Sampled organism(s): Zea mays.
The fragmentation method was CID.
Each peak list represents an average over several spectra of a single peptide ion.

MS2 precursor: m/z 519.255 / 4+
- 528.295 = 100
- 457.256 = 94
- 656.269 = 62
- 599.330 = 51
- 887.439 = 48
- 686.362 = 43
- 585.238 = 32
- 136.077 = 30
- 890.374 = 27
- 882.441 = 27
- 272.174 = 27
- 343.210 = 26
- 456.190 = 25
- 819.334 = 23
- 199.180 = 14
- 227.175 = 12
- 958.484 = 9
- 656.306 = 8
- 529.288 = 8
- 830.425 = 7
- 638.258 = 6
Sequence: ILPWGDEAYAAGGSSAANAPR [very strong]
PTMs: none
Cleavages seen: 11 of 20
Residues whose order the peaks leave open: P3-A8, Y9-A10, G13-S14, P20-R21
Peak annotations: 136.08 is immonium Y, 199.18 is a2, 227.18 is b2, 272.17 is y2, 343.21 is y3, 456.19 is internal PWGD, 457.26 is y4, 528.30 is y5, 585.24 is internal PWGDE, 599.33 is y6, 656.27 is internal PWGDEA, 686.36 is y7, 830.43 is y9, 882.44 is b8, 887.44 is y10, 958.48 is y11